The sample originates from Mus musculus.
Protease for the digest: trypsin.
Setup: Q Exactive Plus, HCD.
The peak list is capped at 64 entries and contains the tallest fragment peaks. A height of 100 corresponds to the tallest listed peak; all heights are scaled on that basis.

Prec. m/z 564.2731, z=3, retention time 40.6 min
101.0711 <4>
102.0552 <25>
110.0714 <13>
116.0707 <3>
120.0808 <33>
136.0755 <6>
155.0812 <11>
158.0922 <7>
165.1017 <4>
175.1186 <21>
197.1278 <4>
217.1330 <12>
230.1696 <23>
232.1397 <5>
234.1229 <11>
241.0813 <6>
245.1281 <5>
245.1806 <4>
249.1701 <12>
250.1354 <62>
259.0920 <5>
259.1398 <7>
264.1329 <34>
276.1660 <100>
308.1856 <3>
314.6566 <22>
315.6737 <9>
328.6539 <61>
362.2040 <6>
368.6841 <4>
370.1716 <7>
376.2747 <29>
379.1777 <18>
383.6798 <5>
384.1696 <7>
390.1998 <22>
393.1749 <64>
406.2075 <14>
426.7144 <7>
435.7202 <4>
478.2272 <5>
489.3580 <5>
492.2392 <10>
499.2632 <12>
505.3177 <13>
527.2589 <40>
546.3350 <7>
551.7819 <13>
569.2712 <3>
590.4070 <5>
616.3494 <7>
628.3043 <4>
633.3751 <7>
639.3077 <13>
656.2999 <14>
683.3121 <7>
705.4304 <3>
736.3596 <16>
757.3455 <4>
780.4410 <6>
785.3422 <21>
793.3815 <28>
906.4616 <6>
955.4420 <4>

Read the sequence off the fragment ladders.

Neutral mass 1689.797 Da (precursor m/z 564.2731, 3+).

Here is the y series, read from the C-terminus and starting from water plus a proton (19.018):
y1 175.1186: +156.1008 = R
y2 276.1660: +101.0474 = T
y4 492.2392: +216.0732 = possibly D + T, or E + S (order not shown)
y5 639.3077: +147.0685 = F
y6 736.3596: +97.0519 = P
y7 793.3815: +57.0219 = G
y8 906.4616: +113.0801 = L/I
Difference between MH+ and the last y ion: 784.34 = a gap of unknown composition

Here is the b series, read from the N-terminus and starting from a proton (1.007):
b1 390.1998: +389.1925 = C(+57.02) with the terminal +229.16
b2 527.2589: +137.0591 = H
b3 656.2999: +129.0410 = E
b4 785.3422: +129.0423 = E
b6 955.4420: +170.0998 = possibly A + V, or G + L/I (order not shown)

These singly charged ions give only part of the sequence: (tmt)-C(cam)HEELGPF[216.0732 Da]TR. I and L are not distinguished.

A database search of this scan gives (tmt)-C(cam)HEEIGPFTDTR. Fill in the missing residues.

216.0732 Da is TD, whose residues add up to 216.075.
Whole peptide: calculated 1689.798 Da, measured 1689.797.

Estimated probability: 0.99
Peak identities:
102.0552: E immonium
110.0714: H immonium
120.0808: F immonium
155.0812: int. GP
158.0922: y1-NH3
175.1186: y1
217.1330: int. PF-CO
230.1696: intact tag
241.0813: int. EE-H2O
245.1281: int. PF
259.0920: int. EE
259.1398: y2-NH3
264.1329: b2 2+
276.1660: y2
328.6539: b3 2+
362.2040: a1
368.6841: y6 2+
384.1696: b4-H2O 2+
390.1998: b1
393.1749: b4 2+
478.2272: b6 2+
492.2392: y4
499.2632: a2
527.2589: b2
628.3043: a3
639.3077: y5
656.2999: b3
736.3596: y6
757.3455: a4
785.3422: b4
793.3815: y7
906.4616: y8
955.4420: b6